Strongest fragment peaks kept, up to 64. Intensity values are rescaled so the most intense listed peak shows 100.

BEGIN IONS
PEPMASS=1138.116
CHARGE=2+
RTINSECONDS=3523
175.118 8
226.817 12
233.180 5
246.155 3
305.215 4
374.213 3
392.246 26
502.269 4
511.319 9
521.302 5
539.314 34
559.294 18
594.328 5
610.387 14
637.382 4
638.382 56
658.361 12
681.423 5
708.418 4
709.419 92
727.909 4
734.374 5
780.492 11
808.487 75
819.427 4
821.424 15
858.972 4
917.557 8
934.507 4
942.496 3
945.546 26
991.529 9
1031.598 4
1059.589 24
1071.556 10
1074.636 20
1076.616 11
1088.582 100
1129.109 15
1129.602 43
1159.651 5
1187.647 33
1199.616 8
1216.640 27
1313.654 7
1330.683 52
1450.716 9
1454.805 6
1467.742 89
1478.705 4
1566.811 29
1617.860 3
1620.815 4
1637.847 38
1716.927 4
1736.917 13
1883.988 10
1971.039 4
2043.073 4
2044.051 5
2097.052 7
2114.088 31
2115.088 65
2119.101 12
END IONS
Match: (+304.21)-SFVAVHNQPGLYVGQQAR (prob. 99%)
Molecular formula: C96[13C]7H160N28[15N]2O28
Calculated mass: 2274.2194 Da
Intensity explained: 84%
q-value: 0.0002
Neutral mass: 2274.217 Da
Stretches of unproven order: none
Identified fragments:
- 175.118: y1
- 246.155: y2
- 374.213: y3
- 502.269: y4
- 559.294: y5
- 658.361: y6
- 821.424: y7
- 934.507: y8
- 991.529: y9
- 1088.582: y10
- 1216.640: y11
- 1330.683: y12
- 1467.742: y13
- 734.374: y13^2+
- 1566.811: y14
- 1637.847: y15
- 819.427: y15^2+
- 1736.917: y16
- 1883.988: y17
- 942.496: y17^2+
- 392.246: b1
- 539.314: b2
- 638.382: b3
- 709.419: b4
- 808.487: b5
- 945.546: b6
- 1059.589: b7
- 1187.647: b8
- 1454.805: b11
- 727.909: b11^2+
- 1617.860: b12
- 1716.927: b13
- 858.972: b13^2+
- 1071.556: y10-NH3
- 1199.616: y11-NH3
- 1313.654: y12-NH3
- 1450.716: y13-NH3
- 1620.815: y15-NH3
- 521.302: b2-H2O
- 511.319: a2
- 610.387: a3
- 681.423: a4
- 780.492: a5
- 917.557: a6
- 1031.598: a7
- 1159.651: a8
- 1129.109: parent-H2O^2+
- 1129.602: parent-NH3^2+
- 305.215: whole tag

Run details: Enzyme used for proteolysis: trypsin. Instrument | Orbitrap Fusion Lumos.